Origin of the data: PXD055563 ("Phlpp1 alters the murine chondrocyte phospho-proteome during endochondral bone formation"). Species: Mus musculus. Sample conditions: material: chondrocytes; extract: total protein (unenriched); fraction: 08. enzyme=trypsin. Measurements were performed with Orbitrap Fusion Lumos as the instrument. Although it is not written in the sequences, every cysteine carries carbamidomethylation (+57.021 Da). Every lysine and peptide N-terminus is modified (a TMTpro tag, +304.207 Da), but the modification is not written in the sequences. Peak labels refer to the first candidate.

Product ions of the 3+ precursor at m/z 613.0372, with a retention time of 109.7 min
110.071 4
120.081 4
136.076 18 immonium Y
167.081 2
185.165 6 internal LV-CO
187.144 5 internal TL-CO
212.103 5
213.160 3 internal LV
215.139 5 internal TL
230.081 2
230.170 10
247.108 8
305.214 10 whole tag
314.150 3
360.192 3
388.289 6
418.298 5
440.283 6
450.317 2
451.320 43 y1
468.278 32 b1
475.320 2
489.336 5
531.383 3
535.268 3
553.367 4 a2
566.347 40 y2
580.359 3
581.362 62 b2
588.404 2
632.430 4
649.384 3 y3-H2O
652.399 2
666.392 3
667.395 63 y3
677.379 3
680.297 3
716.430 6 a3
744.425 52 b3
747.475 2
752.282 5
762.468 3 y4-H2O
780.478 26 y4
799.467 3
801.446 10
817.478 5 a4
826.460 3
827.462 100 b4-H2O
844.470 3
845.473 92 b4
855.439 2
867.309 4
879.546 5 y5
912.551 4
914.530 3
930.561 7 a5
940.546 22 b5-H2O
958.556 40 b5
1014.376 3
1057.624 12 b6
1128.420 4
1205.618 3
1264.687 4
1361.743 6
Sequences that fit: {"YLYTLVITDK": "near certain"}
Modifications: only the fixed ones; Calculated monoisotopic mass: 1836.0894 Da; Precursor mass error: +0.2 ppm; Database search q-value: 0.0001; From protein: Large ribosomal subunit protein eL38 (Rpl38, Q9JJI8); Protein positions: 41-50; Organism: Mus musculus; Observed mass: 1836.090 Da